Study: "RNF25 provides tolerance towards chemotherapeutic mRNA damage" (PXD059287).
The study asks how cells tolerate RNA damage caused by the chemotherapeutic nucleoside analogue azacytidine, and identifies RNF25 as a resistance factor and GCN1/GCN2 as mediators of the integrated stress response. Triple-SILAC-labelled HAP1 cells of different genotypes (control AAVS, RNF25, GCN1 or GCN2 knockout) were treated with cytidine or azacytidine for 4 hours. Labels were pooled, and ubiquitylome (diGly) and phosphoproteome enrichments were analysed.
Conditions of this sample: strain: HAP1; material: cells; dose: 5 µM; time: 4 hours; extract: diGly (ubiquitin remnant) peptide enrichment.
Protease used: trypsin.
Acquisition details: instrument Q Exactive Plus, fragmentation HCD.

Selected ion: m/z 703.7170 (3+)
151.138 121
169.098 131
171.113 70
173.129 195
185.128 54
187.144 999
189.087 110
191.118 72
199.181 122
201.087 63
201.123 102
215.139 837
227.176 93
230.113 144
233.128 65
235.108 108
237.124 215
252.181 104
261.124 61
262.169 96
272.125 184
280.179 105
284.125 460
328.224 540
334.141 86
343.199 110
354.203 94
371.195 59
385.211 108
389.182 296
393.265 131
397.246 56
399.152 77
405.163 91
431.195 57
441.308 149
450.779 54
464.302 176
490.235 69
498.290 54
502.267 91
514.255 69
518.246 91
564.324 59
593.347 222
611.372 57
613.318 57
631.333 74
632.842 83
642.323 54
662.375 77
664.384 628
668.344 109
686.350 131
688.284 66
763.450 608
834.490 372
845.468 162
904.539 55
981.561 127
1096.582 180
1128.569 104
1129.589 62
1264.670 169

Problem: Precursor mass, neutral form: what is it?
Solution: 2108.129 Da, i.e. (m/z − 1.00728) × 3.

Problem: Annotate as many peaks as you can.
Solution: 151.14: y1 +K[+4.0251], 280.18: y2 +E, 393.27: y3 +L, 464.30: y4 +A, 593.35: y5 +E, 664.38: y6 +A, 763.45: y7 +V, 834.49: y8 +A, 981.56: y9 +F, 1096.58: y10 +D, 1264.67: y12 +PA, 632.84: y12++, 215.14: b2 +TI, 328.22: b3 +L, 441.31: b4 +L, 845.47: b8, 1128.57: b11 +PAD, 262.17: y2-H2O, 611.37: b6-H2O, 187.14: a2, 169.10: internal-PA, 171.11: internal-AV, 173.13: internal-LS-CO, 185.13: internal-AL, 189.09: internal-ST, 199.18: internal-IL-CO, 201.09: internal-AE, 201.12: internal-LS, 227.18: internal-IL, 272.13: internal-AEA, 284.13: internal-DPA, 334.14: internal-ADF, 371.20: internal-AVAE, 385.21: internal-AEAL, 399.15: internal-DPAD, 405.16: internal-STTD, 431.20: internal-PADF

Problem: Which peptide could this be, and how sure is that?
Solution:
1. TILLSTTDPADFAVAEALEK[+4.0251] (prob. 0.99)

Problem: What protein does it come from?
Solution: Afadin (AFDN, P55196), residues 265 to 284.

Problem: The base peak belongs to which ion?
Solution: The peak at m/z 187.144 is assigned to a2, which represents the first 2 residues (TI), charge 1+, minus CO.

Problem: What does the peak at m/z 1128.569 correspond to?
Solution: The ion b11 accounts for m/z 1128.569: the first 11 residues (TILLSTTDPAD), charge 1+.